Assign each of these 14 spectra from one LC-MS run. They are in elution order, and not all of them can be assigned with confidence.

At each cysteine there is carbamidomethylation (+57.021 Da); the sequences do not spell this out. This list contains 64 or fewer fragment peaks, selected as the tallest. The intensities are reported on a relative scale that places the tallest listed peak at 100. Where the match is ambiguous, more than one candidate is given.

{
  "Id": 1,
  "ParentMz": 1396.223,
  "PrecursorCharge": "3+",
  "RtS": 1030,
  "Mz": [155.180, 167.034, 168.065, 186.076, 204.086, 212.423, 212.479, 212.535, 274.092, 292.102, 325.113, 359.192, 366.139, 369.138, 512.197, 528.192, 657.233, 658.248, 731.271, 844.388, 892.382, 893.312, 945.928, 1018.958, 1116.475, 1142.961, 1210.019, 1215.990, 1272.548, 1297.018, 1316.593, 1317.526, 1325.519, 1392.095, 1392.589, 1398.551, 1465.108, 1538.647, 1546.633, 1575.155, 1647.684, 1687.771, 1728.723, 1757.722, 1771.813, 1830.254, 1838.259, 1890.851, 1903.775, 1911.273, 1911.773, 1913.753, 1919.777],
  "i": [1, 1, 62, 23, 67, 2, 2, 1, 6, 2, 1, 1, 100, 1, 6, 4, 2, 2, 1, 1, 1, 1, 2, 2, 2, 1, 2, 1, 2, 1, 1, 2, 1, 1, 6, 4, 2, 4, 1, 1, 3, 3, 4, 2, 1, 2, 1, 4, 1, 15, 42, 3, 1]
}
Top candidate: NASVSISHNSCTAPDK carrying about 2499 Da of N-glycan of unsettled composition
Confidence: probable, 90%
Marked peaks: ox HexNAc-2H2O 168.065, ox HexNAc-H2O 186.076, ox HexNAc 204.086, y3 359.192, ox HexHexNAc 366.139, ox HexHexNAcFuc 512.197, ox Hex2HexNAc 528.192, Y0^2 844.388, y8 892.382, Y1^2 945.928, Y1+Fuc^2 1018.958, y10 1116.475, y12 1316.593, Y0 1687.771, Y1 1890.851

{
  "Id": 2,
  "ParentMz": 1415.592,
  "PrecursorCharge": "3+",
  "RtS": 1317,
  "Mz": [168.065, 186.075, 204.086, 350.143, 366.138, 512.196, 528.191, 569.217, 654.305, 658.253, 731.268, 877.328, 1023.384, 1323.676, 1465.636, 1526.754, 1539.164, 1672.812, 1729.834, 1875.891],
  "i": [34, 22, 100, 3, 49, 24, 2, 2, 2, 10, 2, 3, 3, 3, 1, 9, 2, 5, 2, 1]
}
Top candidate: no peptide assigned

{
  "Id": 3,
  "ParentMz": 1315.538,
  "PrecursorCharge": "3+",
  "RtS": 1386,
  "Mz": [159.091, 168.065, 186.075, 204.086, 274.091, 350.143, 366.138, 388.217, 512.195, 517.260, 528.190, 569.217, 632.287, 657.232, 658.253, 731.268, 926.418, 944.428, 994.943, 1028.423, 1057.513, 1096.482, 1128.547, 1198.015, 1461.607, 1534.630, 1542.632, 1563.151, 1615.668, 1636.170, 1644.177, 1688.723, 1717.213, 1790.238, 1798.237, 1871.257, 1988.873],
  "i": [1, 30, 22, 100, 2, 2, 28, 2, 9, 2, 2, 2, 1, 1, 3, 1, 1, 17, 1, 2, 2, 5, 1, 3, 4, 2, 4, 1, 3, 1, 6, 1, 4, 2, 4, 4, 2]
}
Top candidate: WNNTGCQALPSQDEGPSK, glycosylated (about 1956 Da of glycan, composition uncertain)
Confidence: probable, 90%
Marked peaks: imm. W 159.091, ox HexNAc-2H2O 168.065, ox HexNAc-H2O 186.075, ox HexNAc 204.086, ox HexHexNAc 366.138, y4 388.217, ox HexHexNAcFuc 512.195, y5 517.260, ox Hex2HexNAc 528.190, y6 632.287, y9-H2O 926.418, y9 944.428, Y0^2 994.943, b9-NH3 1028.423, y10 1057.513, Y1^2 1096.482, y11 1128.547, Y2^2 1198.015, Y0 1988.873

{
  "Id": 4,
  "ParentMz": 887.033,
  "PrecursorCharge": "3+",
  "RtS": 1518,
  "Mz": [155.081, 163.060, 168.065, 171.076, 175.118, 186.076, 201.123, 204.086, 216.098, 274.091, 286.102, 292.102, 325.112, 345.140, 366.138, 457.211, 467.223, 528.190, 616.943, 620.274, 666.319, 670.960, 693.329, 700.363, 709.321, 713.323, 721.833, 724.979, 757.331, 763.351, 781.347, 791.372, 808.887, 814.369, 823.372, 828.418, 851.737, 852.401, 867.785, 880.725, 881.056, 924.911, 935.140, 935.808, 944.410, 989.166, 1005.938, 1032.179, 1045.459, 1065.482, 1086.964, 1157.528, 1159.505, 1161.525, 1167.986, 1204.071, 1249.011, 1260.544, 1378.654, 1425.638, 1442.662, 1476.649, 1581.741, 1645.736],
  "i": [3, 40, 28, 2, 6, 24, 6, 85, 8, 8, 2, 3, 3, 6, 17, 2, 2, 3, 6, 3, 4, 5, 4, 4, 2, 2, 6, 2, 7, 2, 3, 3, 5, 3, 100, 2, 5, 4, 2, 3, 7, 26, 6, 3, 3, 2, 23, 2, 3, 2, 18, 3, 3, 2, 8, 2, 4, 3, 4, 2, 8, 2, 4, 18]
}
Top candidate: DLNETIHYM[Oxidation]YK with an N-glycan of about 1216 Da, composition not settled
Confidence: probable, 90%
Marked peaks: ox HexNAc-2H2O 168.065, ox HexNAc-H2O 186.076, a2 201.123, ox HexNAc 204.086, NET internal 345.140, ox HexHexNAc 366.138, y3 457.211, ox Hex2HexNAc 528.190, Y2^3 616.943, y4 620.274, Y3^3 670.960, Y0^2 721.833, Y4^3 724.979, y5 757.331, Y1^2 823.372, Y2^2 924.911, Y3^2 1005.938, Y4^2 1086.964, Y5^2 1167.986, Y0 1442.662, Y1 1645.736

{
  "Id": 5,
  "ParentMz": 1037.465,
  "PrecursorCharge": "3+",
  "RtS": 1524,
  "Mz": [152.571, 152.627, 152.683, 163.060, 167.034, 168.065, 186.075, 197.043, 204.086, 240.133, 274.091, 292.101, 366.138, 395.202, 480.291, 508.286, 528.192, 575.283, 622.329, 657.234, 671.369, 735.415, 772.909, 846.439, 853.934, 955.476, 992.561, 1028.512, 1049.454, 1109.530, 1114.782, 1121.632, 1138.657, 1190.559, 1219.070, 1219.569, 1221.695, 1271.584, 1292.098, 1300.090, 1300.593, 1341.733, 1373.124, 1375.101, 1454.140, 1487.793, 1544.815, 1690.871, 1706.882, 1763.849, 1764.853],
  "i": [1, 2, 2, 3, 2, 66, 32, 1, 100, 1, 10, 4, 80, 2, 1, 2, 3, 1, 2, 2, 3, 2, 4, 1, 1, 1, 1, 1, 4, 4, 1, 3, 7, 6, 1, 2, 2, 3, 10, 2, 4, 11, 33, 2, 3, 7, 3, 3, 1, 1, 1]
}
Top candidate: GVTHLNISGLK, glycosylated (about 1972 Da of glycan, composition uncertain)
Confidence: probable, 90%
Marked peaks: ox HexNAc-2H2O 168.065, ox HexNAc-H2O 186.075, ox HexNAc 204.086, b3-H2O 240.133, ox HexHexNAc 366.138, b4 395.202, a5 480.291, b5 508.286, ox Hex2HexNAc 528.192, b6 622.329, Y1^2 671.369, b7 735.415, Y2^2 772.909, Y3^2 853.934, Y0 1138.657, Y1 1341.733, Y1+Fuc 1487.793, Y2 1544.815, Y2+Fuc 1690.871

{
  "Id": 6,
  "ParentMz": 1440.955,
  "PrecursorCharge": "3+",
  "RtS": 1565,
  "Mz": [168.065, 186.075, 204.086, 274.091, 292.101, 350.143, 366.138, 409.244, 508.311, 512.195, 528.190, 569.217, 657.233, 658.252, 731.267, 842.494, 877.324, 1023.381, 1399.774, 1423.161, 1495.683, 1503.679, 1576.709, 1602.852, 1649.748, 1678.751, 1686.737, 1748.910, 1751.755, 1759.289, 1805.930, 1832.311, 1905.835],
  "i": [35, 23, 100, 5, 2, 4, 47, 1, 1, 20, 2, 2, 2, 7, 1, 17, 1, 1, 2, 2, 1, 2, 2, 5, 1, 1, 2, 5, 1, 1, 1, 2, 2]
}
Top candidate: no peptide assigned

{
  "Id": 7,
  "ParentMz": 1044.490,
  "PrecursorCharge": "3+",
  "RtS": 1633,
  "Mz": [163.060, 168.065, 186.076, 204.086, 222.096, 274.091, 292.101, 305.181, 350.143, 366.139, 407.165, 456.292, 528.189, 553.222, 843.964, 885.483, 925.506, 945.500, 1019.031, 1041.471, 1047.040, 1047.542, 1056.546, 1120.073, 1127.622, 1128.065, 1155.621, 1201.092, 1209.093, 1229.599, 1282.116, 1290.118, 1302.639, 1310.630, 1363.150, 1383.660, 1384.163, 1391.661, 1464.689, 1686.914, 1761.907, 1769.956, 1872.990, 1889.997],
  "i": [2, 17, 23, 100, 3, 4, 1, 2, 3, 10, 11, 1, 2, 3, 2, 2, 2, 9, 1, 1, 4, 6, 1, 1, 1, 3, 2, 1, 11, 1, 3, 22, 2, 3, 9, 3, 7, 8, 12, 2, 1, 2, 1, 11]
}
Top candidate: VTVRPGESVMVNISAK with an N-glycan of about 1445 Da, composition not settled
Confidence: probable, 90%
Marked peaks: ox HexNAc-2H2O 168.065, ox HexNAc-H2O 186.076, ox HexNAc 204.086, y3 305.181, ox HexHexNAc 366.139, b4 456.292, ox Hex2HexNAc 528.189, Y0^2 843.964, b9 925.506, Y1^2 945.500, Y2^2 1047.040, Y2^2+i 1047.542, b10 1056.546, Y2+Fuc^2 1120.073, a11 1127.622, Y3^2 1128.065, b11 1155.621, Y4^2 1209.093, Y5^2 1290.118, Y0 1686.914, Y1 1889.997

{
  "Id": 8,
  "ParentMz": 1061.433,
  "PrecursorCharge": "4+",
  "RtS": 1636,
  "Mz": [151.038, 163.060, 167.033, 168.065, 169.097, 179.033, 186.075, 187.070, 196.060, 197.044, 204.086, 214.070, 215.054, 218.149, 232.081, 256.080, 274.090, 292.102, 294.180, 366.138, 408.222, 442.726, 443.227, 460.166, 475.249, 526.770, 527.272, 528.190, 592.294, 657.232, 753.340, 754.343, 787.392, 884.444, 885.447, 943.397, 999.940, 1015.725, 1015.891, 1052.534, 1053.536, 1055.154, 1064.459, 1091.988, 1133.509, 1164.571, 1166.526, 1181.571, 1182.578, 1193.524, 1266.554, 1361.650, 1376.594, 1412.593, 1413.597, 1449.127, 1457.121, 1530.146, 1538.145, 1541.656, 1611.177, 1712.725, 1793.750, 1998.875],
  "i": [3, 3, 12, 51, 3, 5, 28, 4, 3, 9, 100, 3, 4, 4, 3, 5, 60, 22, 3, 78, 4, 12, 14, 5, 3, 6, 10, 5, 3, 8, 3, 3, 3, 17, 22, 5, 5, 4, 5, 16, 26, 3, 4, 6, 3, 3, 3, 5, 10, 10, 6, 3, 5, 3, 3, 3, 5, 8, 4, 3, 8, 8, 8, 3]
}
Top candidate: not identified

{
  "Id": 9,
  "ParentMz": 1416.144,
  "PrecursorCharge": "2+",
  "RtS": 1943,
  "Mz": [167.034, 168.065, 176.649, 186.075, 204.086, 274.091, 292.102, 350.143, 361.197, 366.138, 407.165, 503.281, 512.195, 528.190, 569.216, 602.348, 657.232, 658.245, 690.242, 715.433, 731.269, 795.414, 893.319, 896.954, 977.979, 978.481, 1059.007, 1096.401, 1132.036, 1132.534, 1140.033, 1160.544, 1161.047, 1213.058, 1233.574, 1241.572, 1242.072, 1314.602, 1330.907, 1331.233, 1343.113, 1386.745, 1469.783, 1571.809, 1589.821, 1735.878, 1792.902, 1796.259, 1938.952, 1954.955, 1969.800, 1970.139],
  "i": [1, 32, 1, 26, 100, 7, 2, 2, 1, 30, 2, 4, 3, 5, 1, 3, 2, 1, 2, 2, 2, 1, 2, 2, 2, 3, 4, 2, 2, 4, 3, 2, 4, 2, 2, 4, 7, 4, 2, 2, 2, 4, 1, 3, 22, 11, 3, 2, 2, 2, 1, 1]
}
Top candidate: EVNDTLLVNELK, glycosylated (about 1445 Da of glycan, composition uncertain)
Confidence: probable, 90%
Marked peaks: ox HexNAc-2H2O 168.065, ox HexNAc-H2O 186.075, ox HexNAc 204.086, ox HexHexNAc 366.138, y4 503.281, ox HexHexNAcFuc 512.195, ox Hex2HexNAc 528.190, y5 602.348, y6 715.433, Y1^2 795.414, Y2^2 896.954, Y3^2 977.979, Y3^2+i 978.481, Y4^2 1059.007, Y5^2 1140.033, Y0 1386.745, Y1 1589.821, Y1+Fuc 1735.878, Y2 1792.902, Y2+Fuc 1938.952, Y3 1954.955

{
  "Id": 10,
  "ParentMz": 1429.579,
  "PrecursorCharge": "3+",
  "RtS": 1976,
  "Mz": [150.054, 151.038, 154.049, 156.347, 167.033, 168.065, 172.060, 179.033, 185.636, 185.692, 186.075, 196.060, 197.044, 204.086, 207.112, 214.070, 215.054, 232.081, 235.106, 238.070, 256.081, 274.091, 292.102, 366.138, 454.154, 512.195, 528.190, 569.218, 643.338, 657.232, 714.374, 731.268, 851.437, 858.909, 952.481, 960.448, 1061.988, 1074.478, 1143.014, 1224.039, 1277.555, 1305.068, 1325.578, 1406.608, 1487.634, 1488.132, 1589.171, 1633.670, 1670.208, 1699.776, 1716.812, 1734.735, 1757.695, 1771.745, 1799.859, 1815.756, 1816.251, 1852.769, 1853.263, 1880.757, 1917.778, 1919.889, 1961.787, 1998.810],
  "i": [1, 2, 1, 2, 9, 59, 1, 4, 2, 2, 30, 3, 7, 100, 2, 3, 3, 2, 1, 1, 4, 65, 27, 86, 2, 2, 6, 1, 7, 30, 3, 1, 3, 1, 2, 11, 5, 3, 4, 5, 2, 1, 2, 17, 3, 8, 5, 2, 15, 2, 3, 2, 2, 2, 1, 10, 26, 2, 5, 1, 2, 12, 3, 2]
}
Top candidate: SFMVNWTHAPGNVEK, glycosylated (about 2570 Da of glycan, composition uncertain)
Confidence: probable, 90%
Marked peaks: ox HexNAc-2H2O 168.065, ox HexNAc-H2O 186.075, ox HexNAc 204.086, a2 207.112, b2 235.106, ox NeuAc-H2O 274.091, ox NeuAc 292.102, ox HexHexNAc 366.138, ox Hex2HexNAc 528.190, y6 643.338, ox HexHexNAcNeuAc 657.232, y7 714.374, y8 851.437, Y0^2 858.909, y9 952.481, Y1^2 960.448, Y2^2 1061.988, b9 1074.478, Y3^2 1143.014, Y4^2 1224.039, Y5^2 1305.068, b12-NH3 1325.578, Y0 1716.812, Y1 1919.889

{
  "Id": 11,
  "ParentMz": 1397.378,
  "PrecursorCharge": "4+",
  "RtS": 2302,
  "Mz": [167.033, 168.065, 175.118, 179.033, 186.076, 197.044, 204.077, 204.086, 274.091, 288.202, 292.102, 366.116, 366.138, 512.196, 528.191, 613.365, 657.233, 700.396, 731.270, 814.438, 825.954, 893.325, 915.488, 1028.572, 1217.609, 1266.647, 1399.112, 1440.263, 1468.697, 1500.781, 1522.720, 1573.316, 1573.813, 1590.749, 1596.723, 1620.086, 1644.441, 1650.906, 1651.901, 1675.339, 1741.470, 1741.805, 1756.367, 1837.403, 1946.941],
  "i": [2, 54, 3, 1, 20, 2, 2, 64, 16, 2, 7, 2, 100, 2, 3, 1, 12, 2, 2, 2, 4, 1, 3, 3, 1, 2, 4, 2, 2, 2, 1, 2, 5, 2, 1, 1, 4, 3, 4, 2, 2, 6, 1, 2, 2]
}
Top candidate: unknown

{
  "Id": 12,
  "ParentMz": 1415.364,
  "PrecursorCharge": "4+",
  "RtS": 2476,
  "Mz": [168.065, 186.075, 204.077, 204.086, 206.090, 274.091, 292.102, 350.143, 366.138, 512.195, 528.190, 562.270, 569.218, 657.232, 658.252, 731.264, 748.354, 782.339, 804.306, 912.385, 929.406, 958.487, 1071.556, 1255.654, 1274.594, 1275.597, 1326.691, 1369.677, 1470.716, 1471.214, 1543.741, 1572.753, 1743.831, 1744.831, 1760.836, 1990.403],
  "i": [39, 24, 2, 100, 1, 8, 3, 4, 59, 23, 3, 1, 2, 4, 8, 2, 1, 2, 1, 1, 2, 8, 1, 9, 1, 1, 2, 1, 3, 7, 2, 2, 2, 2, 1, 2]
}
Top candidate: NPNNDQVFPN[Glycan:HexNAc6Hex6Fuc1NeuAc2]GTLAPSIPIWGGSWR picked at isotope +2
Confidence: probable, 90%
Order not shown by the fragments: N1-V7, P9-L13, P15-I17, P18-I19, G21-R25
Marked peaks: ox HexNAc-2H2O 168.065, ox HexNAc-H2O 186.075, ox HexNAc 204.086, ox NeuAc-H2O 274.091, ox NeuAc 292.102, ox HexHexNAc 366.138, ox HexHexNAcFuc 512.195, ox Hex2HexNAc 528.190, y5 562.270, ox HexHexNAcNeuAc 657.232, y6 748.354, b7 782.339, b8-NH3 912.385, b8 929.406, y8 958.487, y11 1255.654, y12 1326.691, Y1^2 1470.716, Y1^2+i 1471.214, Y1+Fuc^2 1543.741

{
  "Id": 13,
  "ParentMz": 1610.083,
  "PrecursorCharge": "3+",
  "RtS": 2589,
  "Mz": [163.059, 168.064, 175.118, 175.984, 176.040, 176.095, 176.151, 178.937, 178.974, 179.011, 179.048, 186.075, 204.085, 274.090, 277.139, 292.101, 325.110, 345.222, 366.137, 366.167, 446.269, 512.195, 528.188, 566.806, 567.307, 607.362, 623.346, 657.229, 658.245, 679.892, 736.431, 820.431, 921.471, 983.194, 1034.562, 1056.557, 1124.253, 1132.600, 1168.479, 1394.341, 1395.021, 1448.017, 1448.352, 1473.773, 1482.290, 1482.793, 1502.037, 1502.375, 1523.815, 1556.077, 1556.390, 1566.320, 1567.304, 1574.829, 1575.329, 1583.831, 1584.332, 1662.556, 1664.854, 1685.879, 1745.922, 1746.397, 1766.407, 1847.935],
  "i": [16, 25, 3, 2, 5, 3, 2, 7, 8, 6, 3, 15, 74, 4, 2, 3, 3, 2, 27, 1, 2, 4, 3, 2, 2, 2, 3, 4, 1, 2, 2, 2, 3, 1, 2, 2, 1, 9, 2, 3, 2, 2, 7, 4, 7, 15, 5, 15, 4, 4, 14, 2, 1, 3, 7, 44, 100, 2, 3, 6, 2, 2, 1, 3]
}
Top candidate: LSLHRPALEDLLLGSEANLTCTLTGLR plus an N-glycan near 1865 Da; its composition is open
Confidence: probable, 90%
Marked peaks: ox HexNAc-2H2O 168.064, y1 175.118, ox HexNAc-H2O 186.075, ox HexNAc 204.085, y3 345.222, ox HexHexNAc 366.137, y4 446.269, ox Hex2HexNAc 528.188, b10^2 566.806, b10^2+i 567.307, b5 607.362, b11^2 623.346, b12^2 679.892, b13^2 736.431, y7 820.431, y8 921.471, y9 1034.562, b10 1132.600, Y0^2 1482.290, Y0^2+i 1482.793, Y1^2 1583.831, Y1^2+i 1584.332, Y3^2 1766.407

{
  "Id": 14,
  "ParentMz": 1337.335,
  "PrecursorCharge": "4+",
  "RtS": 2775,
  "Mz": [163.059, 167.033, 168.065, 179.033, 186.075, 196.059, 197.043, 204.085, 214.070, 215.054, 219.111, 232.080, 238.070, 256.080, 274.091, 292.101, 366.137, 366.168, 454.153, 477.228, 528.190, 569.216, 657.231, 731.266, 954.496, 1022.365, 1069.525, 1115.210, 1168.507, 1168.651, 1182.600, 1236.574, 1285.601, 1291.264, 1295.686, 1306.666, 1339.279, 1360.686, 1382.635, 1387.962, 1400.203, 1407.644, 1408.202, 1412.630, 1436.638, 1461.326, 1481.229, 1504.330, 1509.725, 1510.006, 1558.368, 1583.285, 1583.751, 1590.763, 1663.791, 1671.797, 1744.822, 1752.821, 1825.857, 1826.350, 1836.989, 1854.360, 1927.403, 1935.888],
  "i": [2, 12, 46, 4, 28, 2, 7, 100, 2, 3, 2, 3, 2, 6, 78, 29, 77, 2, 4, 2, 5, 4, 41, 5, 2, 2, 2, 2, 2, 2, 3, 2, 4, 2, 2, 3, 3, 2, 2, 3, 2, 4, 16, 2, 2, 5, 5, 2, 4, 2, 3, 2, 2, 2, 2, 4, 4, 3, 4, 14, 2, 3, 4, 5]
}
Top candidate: AFENVTDLQWLILDHNLLENSK with an N-glycan of about 2733 Da, composition not settled, taking the precursor as the M+1 isotope peak
Confidence: probable, 90%
Marked peaks: ox HexNAc-2H2O 168.065, ox HexNAc-H2O 186.075, ox HexNAc 204.085, b2 219.111, ox NeuAc-H2O 274.091, ox NeuAc 292.101, ox HexHexNAc 366.137, y4 477.228, ox Hex2HexNAc 528.190, ox HexHexNAcNeuAc 657.231, y8 954.496, y9 1069.525, y10 1182.600, y11 1295.686, Y0^2 1306.666, Y1^2 1408.202, Y1+Fuc^2 1481.229, Y3^2 1590.763, Y4^2 1671.797, Y5^2 1752.821

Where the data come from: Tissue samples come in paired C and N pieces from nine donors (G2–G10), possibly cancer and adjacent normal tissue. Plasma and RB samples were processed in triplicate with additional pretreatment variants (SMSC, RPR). Proteolysis was carried out with trypsin. Note that fragmentation was by HCD.